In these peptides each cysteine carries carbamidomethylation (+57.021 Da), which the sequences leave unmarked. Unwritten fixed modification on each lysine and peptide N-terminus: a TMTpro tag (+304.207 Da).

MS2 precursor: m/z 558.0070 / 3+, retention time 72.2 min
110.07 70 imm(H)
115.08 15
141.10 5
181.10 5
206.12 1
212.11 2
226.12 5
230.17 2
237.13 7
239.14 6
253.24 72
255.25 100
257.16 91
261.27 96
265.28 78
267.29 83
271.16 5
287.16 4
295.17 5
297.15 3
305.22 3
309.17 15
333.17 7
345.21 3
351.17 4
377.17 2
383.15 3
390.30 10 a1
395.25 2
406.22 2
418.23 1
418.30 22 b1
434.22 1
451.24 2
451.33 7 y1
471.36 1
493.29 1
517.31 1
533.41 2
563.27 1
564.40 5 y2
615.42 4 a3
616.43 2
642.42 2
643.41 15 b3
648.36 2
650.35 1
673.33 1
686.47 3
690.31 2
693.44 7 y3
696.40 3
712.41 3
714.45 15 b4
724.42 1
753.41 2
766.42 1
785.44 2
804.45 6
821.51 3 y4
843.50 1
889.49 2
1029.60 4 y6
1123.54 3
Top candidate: LPQAHQELK, probability 99%
Mods: only the fixed ones | Formula: C63[13C]14H128N16[15N]4O20 | Calculated monoisotopic mass: 1670.9965 Da | Explained intensity: 19% | Backbone bonds with an ion: 7 of 8 | From protein: Structural maintenance of chromosomes protein (Smc4, A0A8C2MZE3) | Residues: 546-554 | Protein's organism: Cricetulus griseus | Measured neutral mass: 1670.999 Da | Residues whose order the peaks leave open: P2-Q3

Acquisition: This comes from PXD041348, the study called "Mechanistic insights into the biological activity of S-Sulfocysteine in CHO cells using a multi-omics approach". Source organism: Cricetulus griseus. Cell pellets lysed in RIPA, reduced/alkylated, on-bead trypsin digestion (KingFisher), TMTpro 16plex labeling, mixed, high-pH reversed-phase fractionation; nanoLC on Aurora C18 column with timsTOF Pro in DDA-PASEF positive mode. The sample: run type: fraction series; strain: CHO-K1 GS; material: cells; extract: tryptic peptides, high pH reversed-phase fraction; fraction: fraction 3. The protease here was trypsin. Instrument used: timsTOF Pro.